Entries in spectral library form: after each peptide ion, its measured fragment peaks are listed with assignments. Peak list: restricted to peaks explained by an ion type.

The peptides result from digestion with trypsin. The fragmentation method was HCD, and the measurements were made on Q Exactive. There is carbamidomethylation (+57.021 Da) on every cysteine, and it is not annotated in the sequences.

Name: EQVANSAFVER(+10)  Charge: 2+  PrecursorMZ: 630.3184
101.0716 = 8 "imm Q"
102.0557 = 28 "a1"
120.0815 = 15 "imm F"
143.1181 = 10 "internal VA-28"
171.1135 = 12 "internal VA"
185.1278 = 42 "y1"
230.1148 = 8 "a2"
240.0981 = 100 "b2-18"
241.0802 = 15 "b2-17"
258.1089 = 73 "b2"
273.1210 = 7 "internal ANS"
314.1694 = 14 "y2"
339.1668 = 49 "b3-18"
357.1776 = 9 "b3"
413.2384 = 10 "y3"
560.3063 = 25 "y4"
718.3765 = 42 "y6"
815.3928 = 13 "y7-17"
832.4201 = 64 "y7"
886.4276 = 14 "y8-17"
903.4575 = 96 "y8"
1002.5273 = 58 "y9"
Match confidence: almost certain, 99%

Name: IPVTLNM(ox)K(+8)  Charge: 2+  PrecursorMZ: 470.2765
137.1170 = 100 "y1-18"
155.1274 = 78 "y1"
183.1495 = 21 "a2"
211.1450 = 15 "b2"
381.7348 = 13 "y7-64^2"
413.7321 = 43 "y7^2"
416.2065 = 13 "y3"
566.3414 = 21 "y5-64"
630.3382 = 34 "y5"
665.4097 = 20 "y6-64"
729.4042 = 16 "y6"
762.4600 = 12 "y7-64"
Match confidence: almost certain, 99%

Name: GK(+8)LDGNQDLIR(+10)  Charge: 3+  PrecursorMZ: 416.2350
101.0714 = 24 "imm Q"
185.1278 = 100 "y1"
194.1387 = 34 "b2"
289.2118 = 12 "b3-18"
298.2118 = 76 "y2"
411.2968 = 46 "y3"
422.2491 = 13 "b4"
526.3250 = 35 "y4"
Match confidence: almost certain, 99%

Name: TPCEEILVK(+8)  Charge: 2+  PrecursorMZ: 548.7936
102.0557 = 9 "imm E"
133.0433 = 19 "imm C(cam)"
137.1168 = 45 "y1-18"
155.1273 = 60 "y1"
171.1133 = 42 "a2"
199.1084 = 16 "b2"
254.1962 = 22 "y2"
367.2791 = 10 "y3"
387.1336 = 10 "internal PCE"
419.1231 = 16 "internal CEE"
480.3648 = 9 "y4"
498.2709 = 100 "y8^2"
516.1780 = 15 "internal PCEE"
532.2065 = 11 "internal CEEI"
617.2228 = 11 "b5"
629.2596 = 15 "internal PCEEI"
730.3044 = 9 "b6"
738.4415 = 11 "y6"
898.4853 = 35 "y7"
Match confidence: almost certain, 99%

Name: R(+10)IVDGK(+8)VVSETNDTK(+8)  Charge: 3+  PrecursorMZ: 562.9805
137.1167 = 100 "y1-18"
155.1273 = 23 "y1"
256.1750 = 41 "y2"
280.2014 = 9 "b2"
371.2024 = 9 "y3"
379.2661 = 12 "b3"
384.7458 = 25 "b7-18^2"
393.7521 = 22 "b7^2"
408.2356 = 15 "internal VDGK(+8)"
494.2967 = 23 "b4"
551.3181 = 28 "b5"
687.4279 = 22 "b6"
802.3651 = 18 "y7"
901.4293 = 10 "y8"
Match confidence: almost certain, 99%